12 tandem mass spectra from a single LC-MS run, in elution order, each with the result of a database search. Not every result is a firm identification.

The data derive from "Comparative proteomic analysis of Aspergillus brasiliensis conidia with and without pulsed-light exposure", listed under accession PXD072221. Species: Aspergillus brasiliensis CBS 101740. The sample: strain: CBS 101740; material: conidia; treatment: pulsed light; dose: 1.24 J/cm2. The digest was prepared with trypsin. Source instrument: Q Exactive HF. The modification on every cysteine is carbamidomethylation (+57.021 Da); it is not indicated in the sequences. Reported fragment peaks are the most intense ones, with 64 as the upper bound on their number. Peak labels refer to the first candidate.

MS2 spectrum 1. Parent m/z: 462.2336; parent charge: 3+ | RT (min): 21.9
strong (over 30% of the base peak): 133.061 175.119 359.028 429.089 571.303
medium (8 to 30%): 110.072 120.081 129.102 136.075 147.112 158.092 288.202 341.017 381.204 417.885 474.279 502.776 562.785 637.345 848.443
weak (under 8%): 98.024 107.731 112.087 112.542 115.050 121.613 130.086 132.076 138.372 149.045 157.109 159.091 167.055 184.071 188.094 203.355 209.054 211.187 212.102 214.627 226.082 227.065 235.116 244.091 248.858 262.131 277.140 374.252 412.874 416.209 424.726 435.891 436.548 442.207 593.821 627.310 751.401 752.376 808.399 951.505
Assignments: 175.119: y1; 288.202: y2; 474.279: y3; 637.345: y4; 751.401: y5; 848.443: y6; 424.726: y6^2; 502.776: y7^2; 571.303: y8^2; 381.204: y8^3; 244.091: b2; 157.109: y1-H2O; 158.092: y1-NH3; 416.209: y6-NH3^2; 562.785: y8-NH3^2; 226.082: b2-H2O; 227.065: b2-NH3; 110.072: imm H; 112.087: imm R-NH3; 136.075: imm Y; 159.091: imm W
Potential peptides: {"DQHRPNYWIR": "confident"}
PTMs: none | Error: -0.5 ppm | Bonds covered: 8 of 9

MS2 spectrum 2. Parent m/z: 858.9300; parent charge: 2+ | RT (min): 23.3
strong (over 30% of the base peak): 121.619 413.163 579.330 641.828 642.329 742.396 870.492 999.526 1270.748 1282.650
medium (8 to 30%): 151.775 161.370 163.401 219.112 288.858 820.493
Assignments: 579.330: y5; 742.396: y6; 870.492: y7; 999.526: y8; 1282.650: y11; 641.828: y11^2; 219.112: b2; 413.163: internal PDAE; 642.329: y11^2 M+1
Potential peptides: {"AFSGAPDAEKYPHVAR via the M+1 peak": "probable"}
PTMs: none | Bonds covered: 6 of 15

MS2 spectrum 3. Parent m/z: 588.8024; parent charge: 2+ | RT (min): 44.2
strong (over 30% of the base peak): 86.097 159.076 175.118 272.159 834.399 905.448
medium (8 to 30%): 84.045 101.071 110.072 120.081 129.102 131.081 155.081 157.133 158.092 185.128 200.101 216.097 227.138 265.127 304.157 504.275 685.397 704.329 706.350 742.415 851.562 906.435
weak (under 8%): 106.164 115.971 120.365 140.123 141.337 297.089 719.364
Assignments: 175.118: y1; 304.157: y2; 504.275: y4; 706.350: y5; 834.399: y6; 905.448: y7; 159.076: b2; 272.159: b3; 158.092: y1-NH3; 131.081: a2; 157.133: internal AL-CO; 185.128: internal AL; 200.101: internal AQ; 84.045: imm E-H2O; 86.097: imm L/I; 101.071: imm Q
Potential peptides: {"SALAQW[+15.9949]TVER": "probable"}
PTMs: oxidation on W6 | Error: -2.8 ppm | Bonds covered: 7 of 9

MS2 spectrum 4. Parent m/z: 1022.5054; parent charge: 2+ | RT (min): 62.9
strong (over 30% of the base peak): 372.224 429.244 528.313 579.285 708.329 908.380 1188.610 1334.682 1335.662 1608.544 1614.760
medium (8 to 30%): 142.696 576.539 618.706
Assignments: 372.224: y4; 429.244: y5; 528.313: y6; 1334.682: y13; 579.285: b6; 708.329: b7
Potential peptides: {"GDVLGHEFCGIVETVGPGAK via the M+2 peak": "probable"}
PTMs: only the fixed ones | Bonds covered: 5 of 19

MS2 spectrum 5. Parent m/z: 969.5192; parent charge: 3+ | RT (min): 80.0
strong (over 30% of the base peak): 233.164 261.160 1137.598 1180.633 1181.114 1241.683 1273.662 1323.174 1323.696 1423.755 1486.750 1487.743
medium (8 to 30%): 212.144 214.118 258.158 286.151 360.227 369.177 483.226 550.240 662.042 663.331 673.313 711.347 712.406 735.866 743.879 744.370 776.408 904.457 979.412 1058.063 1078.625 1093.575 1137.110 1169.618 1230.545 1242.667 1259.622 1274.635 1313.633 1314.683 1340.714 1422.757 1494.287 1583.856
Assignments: 1078.625: y11; 1241.683: y12; 1583.856: y15; 1058.063: y20^2; 1093.575: y21^2; 1137.110: y22^2; 1180.633: y23^2; 1273.662: y24^2; 1323.174: y25^2; 261.160: b2; 360.227: b3; 1259.622: b24^2; 1323.696: y13-NH3; 1314.683: y25-NH3^2; 233.164: a2
Potential peptides: {"FIVWSSAAFEALDKVYGTTTTASALKK via the M+1 peak": "probable"}
PTMs: none | Bonds covered: 10 of 26

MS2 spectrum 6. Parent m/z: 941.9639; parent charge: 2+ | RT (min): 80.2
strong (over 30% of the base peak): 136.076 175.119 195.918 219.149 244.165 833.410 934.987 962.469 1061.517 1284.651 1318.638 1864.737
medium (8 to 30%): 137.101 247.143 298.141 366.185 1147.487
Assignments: 244.165: y2; 833.410: y7; 962.469: y8; 1061.517: y9; 1318.638: y12; 247.143: b2; 219.149: a2
Potential peptides: {"FVSETGSLVEEMLTDPK via the M+1 peak": "probable"}
PTMs: none | Bonds covered: 6 of 16

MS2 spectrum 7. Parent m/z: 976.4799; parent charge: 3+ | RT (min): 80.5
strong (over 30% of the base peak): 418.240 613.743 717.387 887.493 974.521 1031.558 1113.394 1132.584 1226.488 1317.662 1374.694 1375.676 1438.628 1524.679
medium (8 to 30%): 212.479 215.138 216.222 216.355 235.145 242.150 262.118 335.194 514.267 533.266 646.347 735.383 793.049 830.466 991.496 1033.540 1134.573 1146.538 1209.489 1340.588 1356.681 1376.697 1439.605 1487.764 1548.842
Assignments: 418.240: y4; 533.266: y5; 646.347: y6; 717.387: y7; 830.466: y8; 887.493: y9; 974.521: y10; 1031.558: y11; 1132.584: y12; 1317.662: y15; 1374.694: y16; 1487.764: y17; 1113.394: b11; 1226.488: b12; 1438.628: b14; 1356.681: y16-H2O; 735.383: y17-H2O^2; 242.150: internal GIA
Potential peptides: {"SSGGSNSEEYDLLVIGGGATGSGIALDAATR via the M+2 peak": "probable"}
PTMs: none | Bonds covered: 14 of 30

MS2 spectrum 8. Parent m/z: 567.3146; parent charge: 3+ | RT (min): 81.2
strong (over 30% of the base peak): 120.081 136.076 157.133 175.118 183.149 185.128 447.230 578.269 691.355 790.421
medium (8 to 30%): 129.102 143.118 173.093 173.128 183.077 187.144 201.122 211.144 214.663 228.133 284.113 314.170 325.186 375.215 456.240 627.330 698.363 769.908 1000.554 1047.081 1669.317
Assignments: 175.118: y1; 447.230: y4; 578.269: y5; 691.355: y6; 790.421: y7; 1000.554: y9; 185.128: b2; 314.170: b3; 627.330: b6; 698.363: b7; 157.133: a2; 183.149: internal PI-CO; 211.144: internal PI
Potential peptides: {"ALEAELAPIVIMASNR via the M+2 peak": "confident"}
PTMs: none | Bonds covered: 9 of 15

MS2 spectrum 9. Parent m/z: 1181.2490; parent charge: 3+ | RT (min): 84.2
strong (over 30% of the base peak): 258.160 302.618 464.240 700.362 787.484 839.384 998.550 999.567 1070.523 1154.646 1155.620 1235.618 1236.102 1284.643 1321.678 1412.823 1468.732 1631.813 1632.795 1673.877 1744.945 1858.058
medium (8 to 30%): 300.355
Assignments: 464.240: y4; 700.362: y6; 1155.620: y10; 1284.643: y11; 1631.813: y14; 1235.618: y22^2; 1070.523: b10; 258.160: a2
Potential peptides: {"WVEGGLLEGEPVNANDLDYALENDLIHVSETK via the M+2 peak": "possible"}

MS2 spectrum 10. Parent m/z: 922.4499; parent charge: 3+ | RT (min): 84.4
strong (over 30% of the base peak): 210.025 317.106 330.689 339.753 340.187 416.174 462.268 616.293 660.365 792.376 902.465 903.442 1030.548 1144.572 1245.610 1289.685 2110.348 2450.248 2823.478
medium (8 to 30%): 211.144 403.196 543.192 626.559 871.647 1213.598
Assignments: 462.268: y4; 660.365: y6; 330.689: y6^2; 902.465: y9; 1144.572: y11; 1245.610: y12; 317.106: b3; 416.174: b4; 211.144: internal IP; 340.187: internal PLE; 616.293: internal PLEFE
Potential peptides: {"SDNVFDIPLEFEITNQGGQPTTVSR via the M+1 peak": "probable"}
PTMs: none | Bonds covered: 7 of 24

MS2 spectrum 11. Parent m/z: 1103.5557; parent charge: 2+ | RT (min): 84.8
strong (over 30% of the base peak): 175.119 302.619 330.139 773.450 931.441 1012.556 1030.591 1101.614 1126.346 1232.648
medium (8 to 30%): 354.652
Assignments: 773.450: y9; 1030.591: y12; 1101.614: y13; 1232.648: y14; 330.139: b3
Potential peptides: {"SNQVFSYFMAGSLGLASAVGAK via the M+1 peak": "possible"}

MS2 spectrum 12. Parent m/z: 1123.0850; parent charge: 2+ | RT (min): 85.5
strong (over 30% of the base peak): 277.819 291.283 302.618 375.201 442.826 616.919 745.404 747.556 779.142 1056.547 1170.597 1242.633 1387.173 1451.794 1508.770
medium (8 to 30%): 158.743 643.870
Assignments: 375.201: y3; 745.404: y6; 1056.547: y9; 1170.597: y10
Potential peptides: {"TIFNLM[+15.9949]GPLANPVDWAIEAR via the M+1 peak": "probable"}
PTMs: oxidation on M6 | Bonds covered: 4 of 19